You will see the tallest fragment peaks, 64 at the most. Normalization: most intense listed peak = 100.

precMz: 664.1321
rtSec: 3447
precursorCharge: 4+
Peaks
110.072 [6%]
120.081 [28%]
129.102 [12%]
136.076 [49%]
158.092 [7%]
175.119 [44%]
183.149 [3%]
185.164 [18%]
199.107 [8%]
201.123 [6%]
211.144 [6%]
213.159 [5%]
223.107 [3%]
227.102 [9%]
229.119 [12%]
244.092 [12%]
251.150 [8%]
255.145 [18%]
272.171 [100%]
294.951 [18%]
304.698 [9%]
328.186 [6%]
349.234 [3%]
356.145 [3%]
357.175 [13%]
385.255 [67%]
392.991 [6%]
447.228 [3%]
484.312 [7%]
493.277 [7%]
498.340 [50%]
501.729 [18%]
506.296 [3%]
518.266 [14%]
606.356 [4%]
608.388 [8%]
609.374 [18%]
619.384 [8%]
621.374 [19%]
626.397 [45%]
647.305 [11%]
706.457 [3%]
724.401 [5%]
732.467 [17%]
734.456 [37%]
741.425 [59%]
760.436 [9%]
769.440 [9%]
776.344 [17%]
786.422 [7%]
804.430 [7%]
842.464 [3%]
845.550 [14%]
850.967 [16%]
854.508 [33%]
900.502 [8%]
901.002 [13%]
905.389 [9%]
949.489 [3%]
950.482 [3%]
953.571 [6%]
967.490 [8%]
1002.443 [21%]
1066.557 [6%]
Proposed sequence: KLELHLPKFSISGSYVLDQILPR 0.99
Formula: C124H201N31O33 | Precursor error: -0.4 ppm | Source protein: Kallistatin (SERPINA4, P29622) | Protein positions: 313-335 | Taxon: Homo sapiens | Observed mass: 2652.499 Da | Order taken from the database: K1-L4, P7-S14
Peak assignments:
  175.119 y1
  272.171 y2
  385.255 y3
  498.340 y4
  626.397 y5
  741.425 y6
  854.508 y7
  953.571 y8
  484.312 b4
  621.374 b5
  734.456 b6
  769.440 b14 2+
  850.967 b15 2+
  900.502 b16 2+
  158.092 y1-NH3
  255.145 y2-NH3
  609.374 y5-NH3
  724.401 y6-NH3
  760.436 b14-H2O 2+
  706.457 a6
  183.149 int LP-CO
  185.164 int VL-CO
  201.123 int SI
  211.144 int LP
  213.159 int VL
  229.119 int LD
  244.092 int DQ
  251.150 int LH
  328.186 int VLD
  357.175 int LDQ
  493.277 int LELH
  110.072 H immonium
  120.081 F immonium
  136.076 Y immonium
  901.002 b16 2+ M+1

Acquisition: The sample under study is from Homo sapiens. Proteins were proteolysed with trypsin. These are HCD spectra.